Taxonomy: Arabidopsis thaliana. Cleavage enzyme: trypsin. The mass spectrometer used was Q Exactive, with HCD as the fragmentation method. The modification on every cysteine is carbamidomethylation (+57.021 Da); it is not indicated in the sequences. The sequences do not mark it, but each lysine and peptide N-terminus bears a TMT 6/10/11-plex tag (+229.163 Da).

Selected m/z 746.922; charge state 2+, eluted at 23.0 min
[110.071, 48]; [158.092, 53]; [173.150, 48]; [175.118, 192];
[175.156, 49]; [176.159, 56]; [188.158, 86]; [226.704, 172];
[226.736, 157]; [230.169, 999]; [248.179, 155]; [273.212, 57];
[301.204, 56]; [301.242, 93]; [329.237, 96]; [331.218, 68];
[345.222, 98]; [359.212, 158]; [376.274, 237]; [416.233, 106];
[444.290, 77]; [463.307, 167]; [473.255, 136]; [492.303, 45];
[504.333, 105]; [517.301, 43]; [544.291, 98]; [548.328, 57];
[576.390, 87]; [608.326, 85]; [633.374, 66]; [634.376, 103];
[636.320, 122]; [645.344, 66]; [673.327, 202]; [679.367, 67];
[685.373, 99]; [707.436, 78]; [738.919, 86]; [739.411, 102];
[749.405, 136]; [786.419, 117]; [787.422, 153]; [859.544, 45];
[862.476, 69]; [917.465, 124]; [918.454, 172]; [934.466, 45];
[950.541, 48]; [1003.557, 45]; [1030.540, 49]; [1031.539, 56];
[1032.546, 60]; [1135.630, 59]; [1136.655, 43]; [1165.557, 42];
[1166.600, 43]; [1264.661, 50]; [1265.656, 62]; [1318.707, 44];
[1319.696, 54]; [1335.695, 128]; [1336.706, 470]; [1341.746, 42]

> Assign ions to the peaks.
  230.169 intact tag
  331.218 a1
  359.212 b1
  376.274 y1
  463.307 y2
  473.255 b2
  544.291 b3
  576.390 y3
  645.344 a4
  673.327 b4
  707.436 y4
  786.419 b5
  917.465 b6
  1003.557 y7-17
  1030.540 b7
  1031.539 b7 13C
  1032.546 b7 13C2

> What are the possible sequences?
ENAELMISK (secure)

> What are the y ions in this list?
y1, y2, y3 and y4.

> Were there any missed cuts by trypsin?
The peptide contains none.

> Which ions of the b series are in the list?
b1, b2, b3, b4, b5, b6 and b7.